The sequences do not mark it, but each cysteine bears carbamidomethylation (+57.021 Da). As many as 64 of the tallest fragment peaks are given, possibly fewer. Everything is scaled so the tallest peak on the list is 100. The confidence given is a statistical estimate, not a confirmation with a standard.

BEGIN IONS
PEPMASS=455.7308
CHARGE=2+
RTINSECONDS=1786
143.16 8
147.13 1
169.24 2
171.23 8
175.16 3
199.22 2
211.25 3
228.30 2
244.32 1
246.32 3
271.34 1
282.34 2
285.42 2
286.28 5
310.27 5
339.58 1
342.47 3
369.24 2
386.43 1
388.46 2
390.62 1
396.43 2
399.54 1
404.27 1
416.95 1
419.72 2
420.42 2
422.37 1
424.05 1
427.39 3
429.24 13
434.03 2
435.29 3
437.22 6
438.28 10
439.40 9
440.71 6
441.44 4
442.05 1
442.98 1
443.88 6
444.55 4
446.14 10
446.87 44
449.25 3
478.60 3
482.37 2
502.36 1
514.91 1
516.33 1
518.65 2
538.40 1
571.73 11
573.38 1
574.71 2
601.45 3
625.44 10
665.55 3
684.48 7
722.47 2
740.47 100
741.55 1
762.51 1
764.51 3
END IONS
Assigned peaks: 740.47 is y6, 446.87 is precursor-H2O^2+, 625.44 is y5, 143.16 is a2, 171.23 is b2, 286.28 is b3, 310.27 is y2, 427.39 is y7^2+, 764.51 is b7, 601.45 is b6, 741.55 is y6 iso1
Top candidate: GIDSEVYK (99%)
Modified residues: none
Calculated monoisotopic mass: 909.4444 Da
Cleavages seen: 5 of 7
From protein: Potassium/sodium hyperpolarization-activated cyclic nucleotide-gated channel 2 (Hcn2, O88703)
Residues: 284-291
Precursor neutral mass: 909.447 Da
Residues the ladder does not order: S4-V6

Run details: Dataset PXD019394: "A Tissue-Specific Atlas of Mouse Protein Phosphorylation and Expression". The material is from Mus musculus. Sample conditions: run type: fraction series; material: brain; extract: whole proteome, in-gel tryptic digest; fraction: 5. The sample was digested using trypsin. MS instrument: LTQ Orbitrap | fragmentation: CID. The fragment scans are low resolution (about ±0.5 m/z).